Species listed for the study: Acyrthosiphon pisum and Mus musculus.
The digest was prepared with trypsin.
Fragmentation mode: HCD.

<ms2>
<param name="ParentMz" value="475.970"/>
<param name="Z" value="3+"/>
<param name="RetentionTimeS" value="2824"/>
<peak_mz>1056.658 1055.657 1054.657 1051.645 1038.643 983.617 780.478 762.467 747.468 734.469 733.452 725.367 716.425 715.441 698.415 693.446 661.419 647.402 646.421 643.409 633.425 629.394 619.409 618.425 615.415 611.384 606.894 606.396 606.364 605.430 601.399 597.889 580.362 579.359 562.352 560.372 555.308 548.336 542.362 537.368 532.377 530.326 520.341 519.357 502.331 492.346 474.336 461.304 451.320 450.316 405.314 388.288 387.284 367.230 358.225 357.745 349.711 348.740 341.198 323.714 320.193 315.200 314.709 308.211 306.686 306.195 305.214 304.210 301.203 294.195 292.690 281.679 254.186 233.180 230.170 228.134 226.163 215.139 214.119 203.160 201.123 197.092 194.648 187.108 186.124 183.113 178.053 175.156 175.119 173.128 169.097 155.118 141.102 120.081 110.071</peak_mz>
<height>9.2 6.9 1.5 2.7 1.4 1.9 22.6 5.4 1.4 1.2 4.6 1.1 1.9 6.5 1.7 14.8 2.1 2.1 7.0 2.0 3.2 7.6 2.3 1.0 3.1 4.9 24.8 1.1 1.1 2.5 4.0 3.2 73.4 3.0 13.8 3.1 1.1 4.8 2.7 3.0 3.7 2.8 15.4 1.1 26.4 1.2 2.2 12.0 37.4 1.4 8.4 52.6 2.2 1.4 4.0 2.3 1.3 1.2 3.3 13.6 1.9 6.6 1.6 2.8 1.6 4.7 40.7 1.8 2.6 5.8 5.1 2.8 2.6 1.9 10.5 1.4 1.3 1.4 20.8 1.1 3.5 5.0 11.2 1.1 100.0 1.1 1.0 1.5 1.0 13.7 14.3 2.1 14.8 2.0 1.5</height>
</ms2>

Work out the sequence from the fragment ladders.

With m/z 475.970 and charge 3+, the precursor has a neutral mass of 1424.888 Da.

We read the y series from the C-terminus, starting from water plus a proton (19.018):
y1 451.320: +432.302 = K(+304.21)
y2 580.362: +129.042 = E
y3 693.446: +113.084 = L/I
y4 780.478: +87.032 = S
Whole peptide (MH+) minus the last y ion: 645.42 = a gap, left open

b ladder, read from the N-terminal end, beginning with a proton (1.007):
b2 214.119: +213.112 = a gap (could be G + R, or N + V, in either order)
b3 646.421: +432.302 = K(+304.21)
b4 733.452: +87.031 = S
Final b -> MH+ less water: 674.43 = a gap, left open

Reading, N- to C-terminus: <gap 213.112>K(tmtpro)SLEK(tmtpro) (unresolved stretches are given as masses). Any L could be I.

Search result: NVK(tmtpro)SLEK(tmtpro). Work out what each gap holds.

213.112 = NV (calculated 213.111)
The whole peptide comes to 1424.885 Da, against 1424.888 measured.

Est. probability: 0.98
Ions assigned: 186.12 [a2] | 580.36 [y2] | 305.21 [tag ion] | 451.32 [y1] | 502.33 [internal K(tmtpro)S-H2O] | 606.89 [y5²⁺] | 780.48 [y4] | 214.12 [b2] | 520.34 [internal K(tmtpro)S] | 693.45 [y3] | 562.35 [y2-H2O] | 173.13 [internal SL-CO] | 323.71 [b3²⁺] | 629.39 [b3-NH3] | 646.42 [b3] | 315.20 [b3-NH3²⁺] | 715.44 [b4-H2O] | 762.47 [y4-H2O] | 197.09 [b2-NH3] | 733.45 [b4] | 601.40 [internal VK(tmtpro)S-H2O] | 358.23 [b4-H2O²⁺] | 532.38 [internal VK(tmtpro)] | 201.12 [internal SL] | 597.89 [y5-H2O²⁺] | 633.43 [internal K(tmtpro)SL] | 615.42 [internal K(tmtpro)SL-H2O] | 281.68 [y2-H2O²⁺] | 619.41 [internal VK(tmtpro)S] | 716.43 [b4-NH3] | 314.71 [b3-H2O²⁺] | 367.23 [b4²⁺] | 226.16 [y1²⁺] | 492.35 [internal K(tmtpro)S-CO] | 183.11 [internal SL-H2O] | 618.43 [a3]